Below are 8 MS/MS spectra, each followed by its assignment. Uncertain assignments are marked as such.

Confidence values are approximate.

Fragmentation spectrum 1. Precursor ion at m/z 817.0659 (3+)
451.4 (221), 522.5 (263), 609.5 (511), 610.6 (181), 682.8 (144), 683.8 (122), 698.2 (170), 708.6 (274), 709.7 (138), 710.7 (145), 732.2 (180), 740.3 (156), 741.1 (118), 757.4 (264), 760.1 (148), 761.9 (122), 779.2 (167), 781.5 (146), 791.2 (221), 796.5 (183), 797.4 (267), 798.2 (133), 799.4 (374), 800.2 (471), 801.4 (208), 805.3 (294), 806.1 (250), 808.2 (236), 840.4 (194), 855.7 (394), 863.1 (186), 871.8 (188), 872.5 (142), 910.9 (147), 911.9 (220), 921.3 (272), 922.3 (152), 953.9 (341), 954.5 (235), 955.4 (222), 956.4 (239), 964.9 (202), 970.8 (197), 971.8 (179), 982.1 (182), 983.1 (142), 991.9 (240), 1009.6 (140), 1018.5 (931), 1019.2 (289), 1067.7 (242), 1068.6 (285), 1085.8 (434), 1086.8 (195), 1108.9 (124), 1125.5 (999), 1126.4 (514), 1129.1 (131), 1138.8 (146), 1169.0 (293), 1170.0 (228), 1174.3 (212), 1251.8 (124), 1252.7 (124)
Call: LSDVENLSEELIDDFVSAYLR with a sodium ion in place of a proton (+21.982 Da); the site is not settled [high, 90%]
Neutral mass: 2448.176 Da
Labelled peaks:
451.4	y3+
522.5	y4+
609.5	y5+
708.6	y6+
855.7	y7+
970.8	y8+
1085.8	y9+
732.2	y12++
796.5	y13++
953.9	y16++
1018.5	y17++
1125.5	y19++
1169.0	y20++
1251.8	b11+
871.8	b15++
921.3	b16++
1067.7	y18++ or y9-H2O+
610.6	y5+ isotope
709.7	y6+ isotope
1086.8	y9+ isotope

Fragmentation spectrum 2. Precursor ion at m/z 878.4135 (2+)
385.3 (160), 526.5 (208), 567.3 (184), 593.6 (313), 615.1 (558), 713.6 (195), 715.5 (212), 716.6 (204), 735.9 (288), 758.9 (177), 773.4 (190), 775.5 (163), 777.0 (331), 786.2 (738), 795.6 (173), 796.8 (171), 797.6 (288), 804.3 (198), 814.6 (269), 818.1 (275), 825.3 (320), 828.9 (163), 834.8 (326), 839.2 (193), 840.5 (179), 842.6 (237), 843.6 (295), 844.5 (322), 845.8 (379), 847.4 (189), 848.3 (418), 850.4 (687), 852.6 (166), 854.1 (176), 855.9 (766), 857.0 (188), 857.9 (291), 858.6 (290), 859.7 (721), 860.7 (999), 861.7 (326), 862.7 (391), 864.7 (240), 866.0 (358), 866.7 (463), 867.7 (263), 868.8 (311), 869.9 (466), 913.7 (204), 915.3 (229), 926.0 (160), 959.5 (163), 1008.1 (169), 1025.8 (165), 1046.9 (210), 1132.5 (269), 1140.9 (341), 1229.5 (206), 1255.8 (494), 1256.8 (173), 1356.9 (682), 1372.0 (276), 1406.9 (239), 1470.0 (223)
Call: NATLTN(+0.98)DTESDAHPIR [high, 95%]
Mods: deamidation on N6
Elemental formula: C71H114N22O30
Theoretical neutral mass: 1754.8071 Da
Bond coverage: 9 of 15
Neutral mass: 1754.812 Da
Labelled peaks:
385.3	y3+
593.6	y5+
795.6	y7+
1025.8	y9+
1140.9	y10+
1255.8	y11+
1356.9	y12+
1470.0	y13+
786.2	y14++
1372.0	b13+
713.6	b7-H2O+
814.6	b8-H2O+
869.9	parent-H2O++
1256.8	y11+ isotope

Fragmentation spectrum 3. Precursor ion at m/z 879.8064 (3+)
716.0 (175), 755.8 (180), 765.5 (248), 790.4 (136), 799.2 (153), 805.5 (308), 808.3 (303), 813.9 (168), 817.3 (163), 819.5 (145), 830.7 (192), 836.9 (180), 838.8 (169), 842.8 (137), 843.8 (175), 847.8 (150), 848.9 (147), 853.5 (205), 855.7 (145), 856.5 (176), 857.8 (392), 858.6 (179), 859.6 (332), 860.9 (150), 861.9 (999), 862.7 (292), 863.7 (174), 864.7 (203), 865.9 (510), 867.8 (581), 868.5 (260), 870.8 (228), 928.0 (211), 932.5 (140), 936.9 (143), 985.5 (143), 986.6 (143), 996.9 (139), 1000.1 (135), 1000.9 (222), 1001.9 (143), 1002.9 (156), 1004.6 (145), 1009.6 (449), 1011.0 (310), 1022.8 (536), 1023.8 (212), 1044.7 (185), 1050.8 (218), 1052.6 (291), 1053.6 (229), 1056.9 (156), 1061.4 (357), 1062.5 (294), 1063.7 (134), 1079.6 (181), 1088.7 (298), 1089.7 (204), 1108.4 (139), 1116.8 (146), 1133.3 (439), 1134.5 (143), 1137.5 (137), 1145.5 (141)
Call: unidentified
Neutral mass: 2636.397 Da

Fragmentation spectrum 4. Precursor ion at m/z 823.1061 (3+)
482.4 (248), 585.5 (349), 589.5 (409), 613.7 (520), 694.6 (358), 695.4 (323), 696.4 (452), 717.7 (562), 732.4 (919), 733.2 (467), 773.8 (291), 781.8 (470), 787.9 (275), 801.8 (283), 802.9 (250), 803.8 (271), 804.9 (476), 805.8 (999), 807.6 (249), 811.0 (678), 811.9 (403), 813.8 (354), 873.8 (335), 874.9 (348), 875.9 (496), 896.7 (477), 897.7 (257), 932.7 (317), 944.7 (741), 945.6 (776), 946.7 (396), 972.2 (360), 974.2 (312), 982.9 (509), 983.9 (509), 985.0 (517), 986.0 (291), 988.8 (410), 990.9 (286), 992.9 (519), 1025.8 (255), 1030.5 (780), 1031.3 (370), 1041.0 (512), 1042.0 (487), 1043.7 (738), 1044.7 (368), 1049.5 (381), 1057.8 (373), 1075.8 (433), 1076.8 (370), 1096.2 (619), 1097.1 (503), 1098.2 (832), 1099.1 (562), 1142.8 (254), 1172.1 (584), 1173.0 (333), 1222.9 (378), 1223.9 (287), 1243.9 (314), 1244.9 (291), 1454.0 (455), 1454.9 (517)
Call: VGVLIGSGM(+15.99)GGLSVFSDGVQSLIEK with an M+2 precursor [high, 90%]
Mods: oxidation on M9
Elemental formula: C108H181N27O36S
Theoretical neutral mass: 2464.2883 Da
Bond coverage: 6 of 24
Neutral mass: 2466.296 Da (M+2 peak)
Labelled peaks:
589.5	y5+
717.7	y6+
1222.9	y11+
992.9	y20++
1049.5	y21++
482.4	b5+
874.9	b19++
982.9	b21++
787.9	b17-H2O++
1223.9	y11+ isotope

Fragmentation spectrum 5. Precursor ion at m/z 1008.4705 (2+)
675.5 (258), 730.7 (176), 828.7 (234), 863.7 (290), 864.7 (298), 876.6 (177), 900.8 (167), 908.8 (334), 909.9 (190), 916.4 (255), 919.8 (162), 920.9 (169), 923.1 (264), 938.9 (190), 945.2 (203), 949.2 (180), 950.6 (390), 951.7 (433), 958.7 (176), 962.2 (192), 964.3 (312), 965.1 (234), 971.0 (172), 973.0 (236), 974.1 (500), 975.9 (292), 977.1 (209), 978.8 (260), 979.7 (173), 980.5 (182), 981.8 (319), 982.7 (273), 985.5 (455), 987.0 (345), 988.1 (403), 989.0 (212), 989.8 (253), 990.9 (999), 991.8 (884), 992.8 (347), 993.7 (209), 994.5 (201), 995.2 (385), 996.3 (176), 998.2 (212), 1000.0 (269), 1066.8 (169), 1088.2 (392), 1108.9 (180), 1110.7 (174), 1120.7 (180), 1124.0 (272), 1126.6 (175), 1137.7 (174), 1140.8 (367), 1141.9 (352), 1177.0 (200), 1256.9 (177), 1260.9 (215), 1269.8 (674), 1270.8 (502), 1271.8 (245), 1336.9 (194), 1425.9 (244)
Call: ISFENGVEW(+3.99)SSTGGEASVR [low, 40%]; another sequence or form [low, 60%]
Neutral mass: 2014.926 Da
Labelled peaks:
675.5	y7+
863.7	y9+
950.6	y10+
1140.8	y11+
1269.8	y12+
1425.9	y14+
908.8	y17++
876.6	b8+
1066.8	b9+
730.7	b7-NH3+
1270.8	y12+ isotope

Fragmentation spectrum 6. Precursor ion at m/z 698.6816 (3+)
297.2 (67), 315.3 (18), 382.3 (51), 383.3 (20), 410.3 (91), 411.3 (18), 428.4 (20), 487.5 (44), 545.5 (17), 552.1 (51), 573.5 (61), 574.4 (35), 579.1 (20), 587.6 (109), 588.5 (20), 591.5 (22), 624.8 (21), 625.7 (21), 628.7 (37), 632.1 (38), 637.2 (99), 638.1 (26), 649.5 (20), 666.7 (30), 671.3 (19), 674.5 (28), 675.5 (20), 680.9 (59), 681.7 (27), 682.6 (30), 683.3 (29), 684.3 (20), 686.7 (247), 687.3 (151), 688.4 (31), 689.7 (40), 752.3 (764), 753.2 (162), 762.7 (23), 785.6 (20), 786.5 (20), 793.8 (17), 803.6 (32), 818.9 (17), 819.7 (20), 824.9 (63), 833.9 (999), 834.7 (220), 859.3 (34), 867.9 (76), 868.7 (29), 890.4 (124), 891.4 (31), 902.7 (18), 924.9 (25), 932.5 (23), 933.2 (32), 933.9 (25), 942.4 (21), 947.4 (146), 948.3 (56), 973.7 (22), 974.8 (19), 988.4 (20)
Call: EANLYTEVAEGLHAYGVTR with an M+1 precursor [very high, 99%]
Mods: none
Elemental formula: C92H141N25O31
Theoretical neutral mass: 2092.0225 Da
Bond coverage: 5 of 18
Neutral mass: 2093.023 Da (M+1 peak)
Labelled peaks:
587.6	y11++
752.3	y14++
833.9	y15++
890.4	y16++
947.4	y17++
410.3	b4-H2O+
637.2	y12++ or b12-H2O++
411.3	b4-H2O+ isotope

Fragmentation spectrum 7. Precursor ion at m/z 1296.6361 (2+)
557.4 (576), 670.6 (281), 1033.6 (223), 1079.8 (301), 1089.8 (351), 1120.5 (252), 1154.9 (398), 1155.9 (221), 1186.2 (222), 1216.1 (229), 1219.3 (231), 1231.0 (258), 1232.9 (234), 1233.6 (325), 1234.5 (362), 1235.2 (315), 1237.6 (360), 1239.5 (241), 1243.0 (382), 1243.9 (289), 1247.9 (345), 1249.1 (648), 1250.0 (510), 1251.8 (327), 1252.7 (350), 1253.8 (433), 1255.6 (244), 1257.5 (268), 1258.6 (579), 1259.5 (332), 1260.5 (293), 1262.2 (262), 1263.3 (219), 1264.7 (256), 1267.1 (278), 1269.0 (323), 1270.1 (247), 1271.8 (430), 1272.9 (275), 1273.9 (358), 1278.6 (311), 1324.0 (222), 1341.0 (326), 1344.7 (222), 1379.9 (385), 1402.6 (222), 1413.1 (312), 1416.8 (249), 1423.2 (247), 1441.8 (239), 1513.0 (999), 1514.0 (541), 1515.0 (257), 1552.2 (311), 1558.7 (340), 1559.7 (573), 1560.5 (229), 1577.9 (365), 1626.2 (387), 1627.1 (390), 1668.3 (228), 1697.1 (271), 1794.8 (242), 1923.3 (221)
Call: EVVEGYFAALGDGEGGELQLPVGER with an M+1 precursor [low, 60%]; another sequence or form [low, 40%]
Neutral mass: 2591.258 Da (M+1 peak)
Labelled peaks:
557.4	y5+
670.6	y6+
1154.9	y11+
1341.0	y13+
1513.0	y15+
1626.2	y16+
1697.1	y17+
1079.8	b10+
1251.8	b12+
1324.0	y13-NH3+
1155.9	y11+ isotope
1514.0	y15+ isotope
1627.1	y16+ isotope

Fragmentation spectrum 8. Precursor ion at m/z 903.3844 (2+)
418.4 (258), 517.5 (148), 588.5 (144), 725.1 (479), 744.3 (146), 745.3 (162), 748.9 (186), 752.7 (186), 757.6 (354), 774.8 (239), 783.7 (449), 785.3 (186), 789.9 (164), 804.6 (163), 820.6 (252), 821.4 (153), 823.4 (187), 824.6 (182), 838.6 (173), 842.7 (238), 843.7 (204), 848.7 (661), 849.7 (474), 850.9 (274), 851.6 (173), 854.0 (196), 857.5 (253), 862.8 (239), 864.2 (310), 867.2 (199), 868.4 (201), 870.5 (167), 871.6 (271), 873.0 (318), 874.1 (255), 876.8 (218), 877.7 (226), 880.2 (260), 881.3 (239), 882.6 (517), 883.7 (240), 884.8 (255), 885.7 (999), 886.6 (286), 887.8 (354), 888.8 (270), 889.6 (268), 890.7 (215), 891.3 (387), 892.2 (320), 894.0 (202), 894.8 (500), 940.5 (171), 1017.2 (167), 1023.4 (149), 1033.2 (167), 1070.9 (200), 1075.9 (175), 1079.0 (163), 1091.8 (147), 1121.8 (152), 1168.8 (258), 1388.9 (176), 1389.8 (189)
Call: YESGSDW(+31.99)TPYAVADGR [very low, 35%]; another sequence or form [moderate, 65%]
Neutral mass: 1804.754 Da
Labelled peaks:
418.4	y4+
517.5	y5+
588.5	y6+
848.7	y8+
757.6	y14++
857.5	b7+
1388.9	b12+
940.5	b8-H2O+
894.8	parent-H2O++
1389.8	b12+ isotope

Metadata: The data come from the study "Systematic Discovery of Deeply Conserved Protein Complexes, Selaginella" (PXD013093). organism=Selaginella moellendorffii. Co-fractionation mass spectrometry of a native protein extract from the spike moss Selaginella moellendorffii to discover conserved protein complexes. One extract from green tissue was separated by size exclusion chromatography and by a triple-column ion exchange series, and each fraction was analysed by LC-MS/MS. The enzyme used for digestion was trypsin. Instrument | Orbitrap Fusion Lumos. Fragment m/z values are accurate only to about 0.5.